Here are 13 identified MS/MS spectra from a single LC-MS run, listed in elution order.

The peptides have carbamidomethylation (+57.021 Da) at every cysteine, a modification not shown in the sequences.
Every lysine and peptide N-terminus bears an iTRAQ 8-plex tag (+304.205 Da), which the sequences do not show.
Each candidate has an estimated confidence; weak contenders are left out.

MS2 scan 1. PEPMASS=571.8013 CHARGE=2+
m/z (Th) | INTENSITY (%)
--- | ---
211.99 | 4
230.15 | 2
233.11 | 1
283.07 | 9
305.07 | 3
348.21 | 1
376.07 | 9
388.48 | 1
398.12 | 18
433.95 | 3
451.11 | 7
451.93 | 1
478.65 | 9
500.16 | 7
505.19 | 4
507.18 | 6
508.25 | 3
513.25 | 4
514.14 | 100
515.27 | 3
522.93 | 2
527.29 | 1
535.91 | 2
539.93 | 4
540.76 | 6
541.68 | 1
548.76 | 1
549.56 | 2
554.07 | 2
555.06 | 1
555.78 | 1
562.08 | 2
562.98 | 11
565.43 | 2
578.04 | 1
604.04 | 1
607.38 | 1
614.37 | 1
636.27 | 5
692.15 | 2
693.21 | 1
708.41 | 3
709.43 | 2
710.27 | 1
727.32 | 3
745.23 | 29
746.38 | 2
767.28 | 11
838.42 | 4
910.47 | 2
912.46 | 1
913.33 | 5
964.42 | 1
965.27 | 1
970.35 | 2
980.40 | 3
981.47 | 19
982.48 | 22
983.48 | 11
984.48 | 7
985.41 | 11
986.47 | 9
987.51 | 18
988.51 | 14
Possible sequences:
* AHTMPNAP, probability 0.95
Theoretical neutral mass: 1141.5857 Da; From protein: Ammonia transport outward protein 3 (ATO3, Q12359); Location: 268-275
Peaks accounted for: 398.12 y4, 767.28 y7, 376.07 b1, 513.25 b2, 745.23 b4, 478.65 b6++, 514.14 b7++, 283.07 y3-H2O, 727.32 b4-H2O, 562.98 p-H2O++, 746.38 b4 M+1

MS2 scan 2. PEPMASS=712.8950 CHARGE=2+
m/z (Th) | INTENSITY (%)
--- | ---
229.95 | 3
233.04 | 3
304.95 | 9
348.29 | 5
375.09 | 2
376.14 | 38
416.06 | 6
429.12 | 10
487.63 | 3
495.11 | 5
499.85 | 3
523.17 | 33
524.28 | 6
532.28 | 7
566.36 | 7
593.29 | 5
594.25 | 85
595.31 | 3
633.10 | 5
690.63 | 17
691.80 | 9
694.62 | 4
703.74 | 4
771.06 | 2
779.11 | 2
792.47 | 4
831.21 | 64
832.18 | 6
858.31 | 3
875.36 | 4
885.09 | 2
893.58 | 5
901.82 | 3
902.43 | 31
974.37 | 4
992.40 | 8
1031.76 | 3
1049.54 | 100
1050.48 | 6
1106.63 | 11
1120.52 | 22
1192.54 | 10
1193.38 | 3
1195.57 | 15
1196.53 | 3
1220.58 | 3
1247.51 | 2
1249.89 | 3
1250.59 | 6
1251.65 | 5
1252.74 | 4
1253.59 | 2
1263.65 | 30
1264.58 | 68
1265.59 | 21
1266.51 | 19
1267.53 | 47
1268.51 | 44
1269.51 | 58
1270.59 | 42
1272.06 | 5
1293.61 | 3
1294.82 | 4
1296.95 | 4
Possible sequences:
* AFAPTTVNSGR, probability 0.99
Theoretical neutral mass: 1423.7726 Da; From protein: Protein transport protein SEC61 (SEC61, P32915); Location: 197-207
Peaks accounted for: 532.28 y5, 831.21 y8, 902.43 y9, 1049.54 y10, 376.14 b1, 523.17 b2, 594.25 b3, 792.47 b5, 893.58 b6, 992.40 b7, 1106.63 b8, 1250.59 b10, 875.36 b6-H2O, 974.37 b7-H2O, 348.29 a1, 495.11 a2, 566.36 a3, 524.28 b2 M+1, 595.31 b3 M+1, 832.18 y8 M+1, 1050.48 y10 M+1, 1251.65 b10 M+1

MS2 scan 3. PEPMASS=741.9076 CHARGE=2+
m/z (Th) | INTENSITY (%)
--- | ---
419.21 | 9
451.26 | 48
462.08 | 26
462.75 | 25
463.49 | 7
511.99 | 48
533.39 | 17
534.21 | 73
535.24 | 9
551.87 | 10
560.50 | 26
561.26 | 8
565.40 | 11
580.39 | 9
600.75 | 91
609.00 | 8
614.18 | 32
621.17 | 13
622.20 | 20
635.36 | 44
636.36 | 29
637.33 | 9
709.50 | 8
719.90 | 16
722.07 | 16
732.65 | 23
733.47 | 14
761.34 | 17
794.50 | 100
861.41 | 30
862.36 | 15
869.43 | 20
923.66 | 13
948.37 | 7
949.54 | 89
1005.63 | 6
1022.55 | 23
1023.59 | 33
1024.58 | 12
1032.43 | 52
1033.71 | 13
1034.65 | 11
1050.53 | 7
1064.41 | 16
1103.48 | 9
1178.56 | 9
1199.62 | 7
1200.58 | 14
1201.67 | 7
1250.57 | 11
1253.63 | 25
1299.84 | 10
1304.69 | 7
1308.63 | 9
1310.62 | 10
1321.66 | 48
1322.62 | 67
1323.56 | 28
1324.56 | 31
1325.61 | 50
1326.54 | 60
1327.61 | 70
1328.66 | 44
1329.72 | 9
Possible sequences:
* NDSTFYK, probability 0.99
Theoretical neutral mass: 1481.7976 Da; From protein: C-1-tetrahydrofolate synthase, mitochondrial (MIS1, P09440); Location: 500-506
Peaks accounted for: 451.26 y1, 614.18 y2, 761.34 y3, 949.54 y5, 1064.41 y6, 419.21 b1, 534.21 b2, 621.17 b3, 869.43 b5, 1032.43 b6, 535.24 b2 M+1

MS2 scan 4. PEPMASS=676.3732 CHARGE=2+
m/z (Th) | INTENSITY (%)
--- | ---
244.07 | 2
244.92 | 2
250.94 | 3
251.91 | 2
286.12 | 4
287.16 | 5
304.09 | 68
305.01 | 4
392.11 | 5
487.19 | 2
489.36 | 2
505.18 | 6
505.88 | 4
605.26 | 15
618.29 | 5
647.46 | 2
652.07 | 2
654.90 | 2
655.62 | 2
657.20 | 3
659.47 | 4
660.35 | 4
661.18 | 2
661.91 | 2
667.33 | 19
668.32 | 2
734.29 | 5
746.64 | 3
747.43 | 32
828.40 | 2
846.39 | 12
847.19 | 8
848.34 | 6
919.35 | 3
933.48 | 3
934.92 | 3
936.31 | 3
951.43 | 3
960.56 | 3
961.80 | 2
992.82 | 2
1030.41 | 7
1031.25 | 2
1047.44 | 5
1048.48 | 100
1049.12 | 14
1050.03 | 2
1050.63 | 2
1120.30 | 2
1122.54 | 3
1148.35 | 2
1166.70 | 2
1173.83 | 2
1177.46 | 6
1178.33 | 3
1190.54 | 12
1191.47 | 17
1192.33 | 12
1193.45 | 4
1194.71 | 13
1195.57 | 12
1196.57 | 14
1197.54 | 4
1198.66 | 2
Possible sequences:
* SILEVSDER, probability 0.99
Theoretical neutral mass: 1350.7298 Da; From protein: Ran-specific GTPase-activating protein 30 (YRB30, P53107); Location: 398-406
Peaks accounted for: 304.09 y2, 605.26 y5, 734.29 y6, 392.11 b1, 505.18 b2, 618.29 b3, 747.43 b4, 846.39 b5, 933.48 b6, 1048.48 b7, 1177.46 b8, 286.12 y2-H2O, 487.19 b2-H2O, 828.40 b5-H2O, 1030.41 b7-H2O, 667.33 p-H2O++, 1031.25 b7-H2O M+1, 1178.33 b8 M+1

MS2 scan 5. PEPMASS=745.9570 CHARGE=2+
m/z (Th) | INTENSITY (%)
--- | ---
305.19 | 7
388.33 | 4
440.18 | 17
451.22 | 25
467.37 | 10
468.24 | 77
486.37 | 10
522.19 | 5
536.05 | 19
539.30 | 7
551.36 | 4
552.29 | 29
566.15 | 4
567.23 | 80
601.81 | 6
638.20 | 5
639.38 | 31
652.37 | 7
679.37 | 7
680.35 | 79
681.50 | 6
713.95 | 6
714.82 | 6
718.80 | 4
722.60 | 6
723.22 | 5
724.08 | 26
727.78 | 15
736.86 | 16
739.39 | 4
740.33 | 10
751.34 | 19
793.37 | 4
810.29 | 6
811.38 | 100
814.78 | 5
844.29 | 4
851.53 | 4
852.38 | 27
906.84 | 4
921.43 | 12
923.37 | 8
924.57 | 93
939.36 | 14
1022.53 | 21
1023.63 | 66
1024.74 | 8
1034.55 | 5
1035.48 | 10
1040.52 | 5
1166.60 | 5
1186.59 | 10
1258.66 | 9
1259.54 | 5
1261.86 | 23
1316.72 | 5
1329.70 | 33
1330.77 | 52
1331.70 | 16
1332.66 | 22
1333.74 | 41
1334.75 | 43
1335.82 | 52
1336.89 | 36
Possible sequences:
* YVIATSTK, probability 0.99
Theoretical neutral mass: 1489.8966 Da
Peaks accounted for: 451.22 y1, 552.29 y2, 639.38 y3, 740.33 y4, 811.38 y5, 924.57 y6, 1023.63 y7, 468.24 b1, 567.23 b2, 680.35 b3, 751.34 b4, 852.38 b5, 939.36 b6, 1040.52 b7, 793.37 y5-H2O, 921.43 b6-H2O, 1022.53 b7-H2O, 440.18 a1, 539.30 a2, 652.37 a3, 736.86 p-H2O++, 681.50 b3 M+1, 1024.74 y7 M+1

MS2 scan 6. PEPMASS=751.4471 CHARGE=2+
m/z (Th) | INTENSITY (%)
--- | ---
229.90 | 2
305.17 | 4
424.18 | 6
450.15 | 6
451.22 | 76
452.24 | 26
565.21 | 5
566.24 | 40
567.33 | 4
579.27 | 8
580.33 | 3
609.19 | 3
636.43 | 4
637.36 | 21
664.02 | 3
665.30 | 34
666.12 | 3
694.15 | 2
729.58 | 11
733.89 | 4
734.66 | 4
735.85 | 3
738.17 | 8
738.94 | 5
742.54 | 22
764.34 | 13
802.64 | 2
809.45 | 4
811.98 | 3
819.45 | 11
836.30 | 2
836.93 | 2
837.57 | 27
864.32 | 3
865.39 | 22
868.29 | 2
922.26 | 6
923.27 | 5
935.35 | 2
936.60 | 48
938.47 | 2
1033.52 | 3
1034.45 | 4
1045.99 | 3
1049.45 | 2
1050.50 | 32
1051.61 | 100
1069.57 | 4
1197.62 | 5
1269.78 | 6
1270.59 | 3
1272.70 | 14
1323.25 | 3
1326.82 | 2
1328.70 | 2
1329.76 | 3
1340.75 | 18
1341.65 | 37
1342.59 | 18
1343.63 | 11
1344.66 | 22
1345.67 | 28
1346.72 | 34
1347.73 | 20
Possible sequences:
* FNATVVDK, probability 0.99
Theoretical neutral mass: 1500.8762 Da; From protein: Cysteine--tRNA ligase (YNL247W, P53852); Location: 131-138
Peaks accounted for: 451.22 y1, 665.30 y3, 764.34 y4, 865.39 y5, 936.60 y6, 1050.50 y7, 637.36 b3, 738.17 b4, 837.57 b5, 1051.61 b7, 819.45 b5-H2O, 1034.45 b7-NH3, 424.18 a1, 609.19 a3, 809.45 a5, 566.24 y2 or b2, 742.54 p-H2O++, 666.12 y3 M+1

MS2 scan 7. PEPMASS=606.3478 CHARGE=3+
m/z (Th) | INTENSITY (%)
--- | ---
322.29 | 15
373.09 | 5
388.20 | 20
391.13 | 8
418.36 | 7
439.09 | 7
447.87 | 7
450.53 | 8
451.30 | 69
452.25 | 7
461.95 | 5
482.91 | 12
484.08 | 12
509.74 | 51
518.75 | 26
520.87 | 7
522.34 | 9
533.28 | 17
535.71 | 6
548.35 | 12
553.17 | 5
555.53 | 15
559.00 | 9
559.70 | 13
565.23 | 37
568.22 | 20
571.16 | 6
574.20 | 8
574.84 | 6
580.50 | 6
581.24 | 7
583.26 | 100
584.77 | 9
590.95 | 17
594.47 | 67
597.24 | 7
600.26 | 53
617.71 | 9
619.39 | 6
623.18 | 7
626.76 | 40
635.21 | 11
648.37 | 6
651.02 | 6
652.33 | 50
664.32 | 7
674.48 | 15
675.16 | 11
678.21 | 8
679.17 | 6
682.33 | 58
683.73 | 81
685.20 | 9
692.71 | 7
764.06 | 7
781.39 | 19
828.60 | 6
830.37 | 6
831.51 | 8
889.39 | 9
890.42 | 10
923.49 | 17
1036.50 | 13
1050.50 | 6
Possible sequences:
* IYTPGSLESNK, probability 0.99
Theoretical neutral mass: 1816.0192 Da; From protein: U3 small nucleolar RNA-associated protein 14 (UTP14, Q04500); Location: 580-590
Peaks accounted for: 451.30 y1, 565.23 y2, 652.33 y3, 781.39 y4, 391.13 y4++, 447.87 y5++, 568.22 y8++, 418.36 b1, 581.24 b2, 682.33 b3, 923.49 b6, 1036.50 b7, 518.75 b7++, 583.26 b8++, 626.76 b9++, 683.73 b10++, 548.35 y2-NH3, 664.32 b3-H2O, 509.74 b7-H2O++, 600.26 p-H2O+++, 452.25 y1 M+1

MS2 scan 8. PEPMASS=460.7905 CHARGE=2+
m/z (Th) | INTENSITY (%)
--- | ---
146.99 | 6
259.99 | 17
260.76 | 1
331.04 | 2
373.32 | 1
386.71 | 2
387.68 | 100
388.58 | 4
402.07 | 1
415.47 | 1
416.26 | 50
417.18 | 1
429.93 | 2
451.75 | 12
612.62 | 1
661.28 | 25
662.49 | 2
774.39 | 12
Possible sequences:
* SVGIIGA, probability 0.99
Theoretical neutral mass: 919.5645 Da; From protein: Hexokinase-2 (HXK2, P04807); Location: 480-486
Peaks accounted for: 146.99 y2, 259.99 y3, 661.28 b4, 774.39 b5, 451.75 p-H2O++

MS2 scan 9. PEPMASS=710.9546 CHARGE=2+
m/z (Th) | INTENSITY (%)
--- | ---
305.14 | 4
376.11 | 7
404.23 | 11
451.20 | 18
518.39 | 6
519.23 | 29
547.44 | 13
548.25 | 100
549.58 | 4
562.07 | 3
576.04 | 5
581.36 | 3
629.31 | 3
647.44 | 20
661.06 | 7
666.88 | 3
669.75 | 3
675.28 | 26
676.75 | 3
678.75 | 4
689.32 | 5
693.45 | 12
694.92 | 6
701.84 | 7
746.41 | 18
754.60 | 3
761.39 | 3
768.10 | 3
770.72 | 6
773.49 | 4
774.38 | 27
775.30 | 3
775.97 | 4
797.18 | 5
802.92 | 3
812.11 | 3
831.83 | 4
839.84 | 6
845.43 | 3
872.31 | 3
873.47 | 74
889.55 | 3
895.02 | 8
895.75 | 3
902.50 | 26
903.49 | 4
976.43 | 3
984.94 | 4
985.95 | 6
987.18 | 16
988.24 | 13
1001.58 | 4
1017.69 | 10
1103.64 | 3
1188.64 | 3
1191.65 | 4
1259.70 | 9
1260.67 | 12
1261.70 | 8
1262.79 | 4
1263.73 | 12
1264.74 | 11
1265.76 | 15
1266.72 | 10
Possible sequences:
* VDGVVVPK, probability 0.99
Theoretical neutral mass: 1419.8911 Da; From protein: Oxysterol-binding protein homolog 7 (OSH7, P38755); Location: 175-182
Peaks accounted for: 451.20 y1, 647.44 y3, 746.41 y4, 902.50 y6, 1017.69 y7, 404.23 b1, 519.23 b2, 675.28 b4, 774.38 b5, 873.47 b6, 629.31 y3-H2O, 376.11 a1, 548.25 y2 or a3, 701.84 p-H2O++, 775.30 b5 M+1, 903.49 y6 M+1

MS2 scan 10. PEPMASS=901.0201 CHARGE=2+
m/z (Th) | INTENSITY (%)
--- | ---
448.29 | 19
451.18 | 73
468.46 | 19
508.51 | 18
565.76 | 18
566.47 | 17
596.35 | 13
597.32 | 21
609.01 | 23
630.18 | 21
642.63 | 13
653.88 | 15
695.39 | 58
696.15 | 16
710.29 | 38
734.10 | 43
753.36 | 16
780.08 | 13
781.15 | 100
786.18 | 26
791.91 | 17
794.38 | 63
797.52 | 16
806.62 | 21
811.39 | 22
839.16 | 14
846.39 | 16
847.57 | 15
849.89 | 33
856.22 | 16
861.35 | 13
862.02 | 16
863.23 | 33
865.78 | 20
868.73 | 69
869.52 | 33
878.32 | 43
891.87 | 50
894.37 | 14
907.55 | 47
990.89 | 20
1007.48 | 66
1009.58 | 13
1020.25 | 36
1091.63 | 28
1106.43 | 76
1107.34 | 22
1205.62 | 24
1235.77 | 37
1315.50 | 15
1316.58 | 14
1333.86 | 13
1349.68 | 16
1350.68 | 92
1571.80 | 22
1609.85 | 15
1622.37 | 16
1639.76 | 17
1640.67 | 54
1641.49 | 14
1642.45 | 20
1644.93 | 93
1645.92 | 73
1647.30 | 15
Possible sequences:
* YQNAIIVEDK, probability 0.99
Theoretical neutral mass: 1800.0243 Da; From protein: 5'-3' exoribonuclease 1 (XRN1, P22147); Location: 485-494
Peaks accounted for: 451.18 y1, 566.47 y2, 695.39 y3, 794.38 y4, 907.55 y5, 1020.25 y6, 1091.63 y7, 1205.62 y8, 1333.86 y9, 596.35 b2, 710.29 b3, 781.15 b4, 894.37 b5, 1007.48 b6, 1106.43 b7, 1235.77 b8, 1350.68 b9, 753.36 a4, 891.87 p-H2O++, 1107.34 b7 M+1

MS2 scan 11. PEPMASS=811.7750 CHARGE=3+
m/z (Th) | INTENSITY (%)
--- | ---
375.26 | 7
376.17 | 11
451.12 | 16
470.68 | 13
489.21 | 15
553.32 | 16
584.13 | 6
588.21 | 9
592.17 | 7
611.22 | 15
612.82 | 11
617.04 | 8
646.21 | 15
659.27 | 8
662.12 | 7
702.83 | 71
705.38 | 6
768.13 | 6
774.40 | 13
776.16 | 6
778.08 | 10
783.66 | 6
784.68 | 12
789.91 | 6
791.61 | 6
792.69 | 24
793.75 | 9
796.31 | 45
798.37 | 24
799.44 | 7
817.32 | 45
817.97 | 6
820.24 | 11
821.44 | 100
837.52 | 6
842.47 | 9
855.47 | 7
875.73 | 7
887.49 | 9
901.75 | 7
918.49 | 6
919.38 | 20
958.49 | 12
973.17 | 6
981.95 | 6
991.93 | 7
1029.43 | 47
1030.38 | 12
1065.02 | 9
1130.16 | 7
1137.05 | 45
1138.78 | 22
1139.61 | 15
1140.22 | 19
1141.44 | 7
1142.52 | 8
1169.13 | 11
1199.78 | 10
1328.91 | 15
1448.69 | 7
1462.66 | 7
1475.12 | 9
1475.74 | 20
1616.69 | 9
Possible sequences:
* AIVNDPDLGEFHPLCK, probability 0.99
Theoretical neutral mass: 2432.2983 Da; From protein: NuA3 HAT complex component PDP3 (PDP3, Q06188); Location: 265-280
Peaks accounted for: 451.12 y1, 611.22 y2, 821.44 y4, 958.49 y5, 553.32 y6++, 646.21 y8++, 702.83 y9++, 1616.69 y11, 973.17 y14++, 376.17 b1, 489.21 b2, 588.21 b3, 817.32 b5, 1142.52 b8, 1475.74 b11, 855.47 b13++, 991.93 b15++, 798.37 b12-NH3++ or b12-H2O++, 1029.43 b7 or y15++

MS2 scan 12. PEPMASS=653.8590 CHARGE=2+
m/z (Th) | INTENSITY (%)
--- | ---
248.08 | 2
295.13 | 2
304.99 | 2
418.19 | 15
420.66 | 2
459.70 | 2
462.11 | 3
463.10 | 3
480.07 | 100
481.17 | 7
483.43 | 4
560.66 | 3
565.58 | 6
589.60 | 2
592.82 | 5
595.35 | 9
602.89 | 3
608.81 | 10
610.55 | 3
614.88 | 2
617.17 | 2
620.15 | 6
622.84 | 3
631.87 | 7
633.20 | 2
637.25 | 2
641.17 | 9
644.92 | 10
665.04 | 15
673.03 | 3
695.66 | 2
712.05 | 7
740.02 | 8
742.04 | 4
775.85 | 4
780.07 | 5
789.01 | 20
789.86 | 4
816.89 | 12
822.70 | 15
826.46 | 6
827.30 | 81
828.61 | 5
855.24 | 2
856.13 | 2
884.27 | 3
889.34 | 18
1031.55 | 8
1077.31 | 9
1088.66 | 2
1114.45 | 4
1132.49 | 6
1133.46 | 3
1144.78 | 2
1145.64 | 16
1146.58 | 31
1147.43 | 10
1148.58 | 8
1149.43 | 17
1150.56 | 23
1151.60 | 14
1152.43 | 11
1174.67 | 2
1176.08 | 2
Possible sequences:
* LFFDGFTR, probability 0.99
Theoretical neutral mass: 1305.7024 Da; From protein: Uncharacterized protein YLR287C (YLR287C, Q05881); Location: 241-248
Peaks accounted for: 480.07 y4, 595.35 y5, 889.34 y7, 418.19 b1, 827.30 b4, 884.27 b5, 1031.55 b6, 1132.49 b7, 462.11 y4-H2O, 1114.45 b7-H2O, 644.92 p-H2O++, 481.17 y4 M+1, 1133.46 b7 M+1

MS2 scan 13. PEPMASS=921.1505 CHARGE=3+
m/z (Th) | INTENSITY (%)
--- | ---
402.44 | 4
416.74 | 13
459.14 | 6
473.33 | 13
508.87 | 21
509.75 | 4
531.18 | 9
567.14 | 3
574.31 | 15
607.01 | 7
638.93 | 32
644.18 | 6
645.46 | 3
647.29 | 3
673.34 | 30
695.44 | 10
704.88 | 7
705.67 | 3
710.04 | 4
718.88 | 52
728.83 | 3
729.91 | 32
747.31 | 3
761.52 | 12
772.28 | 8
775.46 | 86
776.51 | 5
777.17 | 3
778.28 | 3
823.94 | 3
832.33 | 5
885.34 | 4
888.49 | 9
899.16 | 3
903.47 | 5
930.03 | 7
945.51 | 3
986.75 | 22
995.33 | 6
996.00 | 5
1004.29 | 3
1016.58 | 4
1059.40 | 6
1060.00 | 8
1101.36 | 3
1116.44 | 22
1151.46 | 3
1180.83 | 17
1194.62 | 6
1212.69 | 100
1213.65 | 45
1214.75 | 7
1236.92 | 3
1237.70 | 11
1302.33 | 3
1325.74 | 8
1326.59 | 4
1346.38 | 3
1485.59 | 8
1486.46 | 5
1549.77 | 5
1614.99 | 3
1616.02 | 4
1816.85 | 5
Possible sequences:
* VYQHLAMECLPETLQIEINR, probability 0.99
Theoretical neutral mass: 2760.4246 Da; From protein: Protein kinase MCK1 (MCK1, P21965); Location: 109-128
Peaks accounted for: 402.44 y3, 531.18 y4, 644.18 y5, 772.28 y6, 885.34 y7, 1212.69 y10, 607.01 y10++, 1325.74 y11, 1485.59 y12, 1614.99 y13, 1816.85 y15, 695.44 b3, 832.33 b4, 416.74 b4++, 945.51 b5, 473.33 b5++, 1016.58 b6, 508.87 b6++, 574.31 b7++, 638.93 b8++, 718.88 b9++, 1549.77 b10, 775.46 b10++, 823.94 b11++, 888.49 b12++, 1060.00 b15++, 1116.44 b16++, 1180.83 b17++, 1194.62 y10-H2O, 930.03 b13-H2O++, 986.75 y8 or b14-H2O++, 1213.65 y10 M+1, 1326.59 y11 M+1, 1486.46 y12 M+1, 1616.02 y13 M+1

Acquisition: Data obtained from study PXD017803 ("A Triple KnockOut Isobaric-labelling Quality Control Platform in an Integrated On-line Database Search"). In terms of species, the sample is from Saccharomyces cerevisiae. The peptides come from proteins digested with trypsin. Fragmentation used: CID. Fragment m/z values are accurate only to about 0.5.